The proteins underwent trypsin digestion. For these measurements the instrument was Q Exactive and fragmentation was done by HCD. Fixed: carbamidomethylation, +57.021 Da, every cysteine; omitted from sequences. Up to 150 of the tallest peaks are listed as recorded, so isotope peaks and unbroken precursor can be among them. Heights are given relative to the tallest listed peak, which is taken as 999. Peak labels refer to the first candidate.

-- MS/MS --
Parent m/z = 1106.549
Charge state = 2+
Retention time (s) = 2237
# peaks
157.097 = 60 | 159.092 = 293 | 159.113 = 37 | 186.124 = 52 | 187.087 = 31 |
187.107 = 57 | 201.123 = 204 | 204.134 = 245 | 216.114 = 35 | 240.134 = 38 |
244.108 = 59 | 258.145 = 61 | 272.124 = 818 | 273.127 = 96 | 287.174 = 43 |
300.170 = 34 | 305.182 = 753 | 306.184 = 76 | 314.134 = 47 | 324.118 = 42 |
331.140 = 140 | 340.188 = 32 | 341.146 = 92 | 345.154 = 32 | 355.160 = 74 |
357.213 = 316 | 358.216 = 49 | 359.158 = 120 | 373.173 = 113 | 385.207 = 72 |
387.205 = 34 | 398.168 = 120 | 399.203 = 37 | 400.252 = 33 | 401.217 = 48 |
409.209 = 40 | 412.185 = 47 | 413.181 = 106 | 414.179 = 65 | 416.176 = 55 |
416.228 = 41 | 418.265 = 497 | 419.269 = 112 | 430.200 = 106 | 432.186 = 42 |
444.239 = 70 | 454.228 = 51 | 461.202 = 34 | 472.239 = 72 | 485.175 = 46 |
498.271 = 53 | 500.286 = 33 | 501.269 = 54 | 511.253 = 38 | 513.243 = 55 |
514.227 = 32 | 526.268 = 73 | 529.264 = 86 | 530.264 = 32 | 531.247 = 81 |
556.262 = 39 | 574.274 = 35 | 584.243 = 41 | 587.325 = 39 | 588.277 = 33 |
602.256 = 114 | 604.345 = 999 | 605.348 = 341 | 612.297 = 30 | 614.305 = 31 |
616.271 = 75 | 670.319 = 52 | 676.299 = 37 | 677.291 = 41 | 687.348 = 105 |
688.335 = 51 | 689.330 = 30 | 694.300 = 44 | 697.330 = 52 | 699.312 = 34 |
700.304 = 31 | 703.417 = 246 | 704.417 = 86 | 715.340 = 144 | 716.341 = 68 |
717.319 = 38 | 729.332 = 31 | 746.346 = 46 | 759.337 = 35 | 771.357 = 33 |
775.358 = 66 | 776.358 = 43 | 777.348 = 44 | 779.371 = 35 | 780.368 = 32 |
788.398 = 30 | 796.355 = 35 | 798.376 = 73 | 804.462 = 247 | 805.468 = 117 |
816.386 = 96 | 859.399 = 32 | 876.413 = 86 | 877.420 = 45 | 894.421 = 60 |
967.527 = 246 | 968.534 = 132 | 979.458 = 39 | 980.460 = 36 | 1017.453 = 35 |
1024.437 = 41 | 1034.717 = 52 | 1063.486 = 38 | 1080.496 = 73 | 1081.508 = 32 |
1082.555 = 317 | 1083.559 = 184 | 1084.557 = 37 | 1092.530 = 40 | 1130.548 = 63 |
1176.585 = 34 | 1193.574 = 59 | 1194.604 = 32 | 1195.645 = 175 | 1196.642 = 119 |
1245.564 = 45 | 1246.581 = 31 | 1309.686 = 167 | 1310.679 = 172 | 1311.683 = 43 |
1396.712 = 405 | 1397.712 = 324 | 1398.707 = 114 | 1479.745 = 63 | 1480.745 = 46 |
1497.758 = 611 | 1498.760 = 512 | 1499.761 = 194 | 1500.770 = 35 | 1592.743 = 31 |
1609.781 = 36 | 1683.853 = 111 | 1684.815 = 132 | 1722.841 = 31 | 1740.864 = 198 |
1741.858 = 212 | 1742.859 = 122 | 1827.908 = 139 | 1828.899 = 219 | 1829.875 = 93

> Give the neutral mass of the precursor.
M = (m/z − 1.00728) × 2 = 2211.083 Da.

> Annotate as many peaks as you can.
204.134  y2 +GK
305.182  y3 +T
418.265  y4 +L
604.345  y5 +W
703.417  y6 +V
804.462  y7 +T
967.527  y8 +Y
1082.555  y9 +D
1195.645  y10 +L
1309.686  y11 +N
1396.712  y12 +S
1497.758  y13 +T
1683.853  y14 +W
1740.864  y15 +G
1827.908  y16 +S
157.097  b2 +VG
272.124  b3 +D
385.207  b4 +I
472.239  b5 +S
529.264  b6 +G
715.340  b7 +W
816.386  b8 +T
1017.453  b10 +SN
1130.548  b11 +L
1245.564  b12 +D
186.124  y2-H2O
187.107  y2-NH3
287.174  y3-H2O
400.252  y4-H2O
587.325  y5-NH3
1479.745  y13-H2O
1722.841  y15-H2O
454.228  b5-H2O
511.253  b6-H2O
697.330  b7-H2O
798.376  b8-H2O
357.213  a4
501.269  a6
687.348  a7
788.398  a8
201.123  internal-IS
216.114  internal-GW-CO
240.134  internal-ISG-H2O
244.108  internal-GW
258.145  internal-ISG
300.170  internal-WL
331.140  internal-SGW
345.154  internal-GWT
373.173  internal-GDIS
387.205  internal-TVW
401.217  internal-WLT
432.186  internal-SGWT
500.286  internal-TVWL
159.092  imm W
273.127  b3 isotope
306.184  y3 isotope
358.216  a4 isotope
419.269  y4 isotope
530.264  b6 isotope
605.348  y5 isotope
704.417  y6 isotope
716.341  b7 isotope
805.468  y7 isotope
968.534  y8 isotope
1083.559  y9 isotope
1084.557  y9 2nd isotope
1196.642  y10 isotope
1310.679  y11 isotope
1311.683  y11 2nd isotope
1397.712  y12 isotope
1398.707  y12 2nd isotope
1480.745  y13-H2O isotope
1498.760  y13 isotope
1499.761  y13 2nd isotope
1500.770  y13 3rd isotope
1741.858  y15 isotope
1742.859  y15 2nd isotope
1828.899  y16 isotope

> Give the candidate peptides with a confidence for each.
VGDISGWTSNLDYTVWLTGK, 99%

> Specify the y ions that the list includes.
y2, y3, y4, y5, y6, y7, y8, y9, y10, y11, y12, y13, y14, y15 and y16.

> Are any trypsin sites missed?
Missed cleavages: none.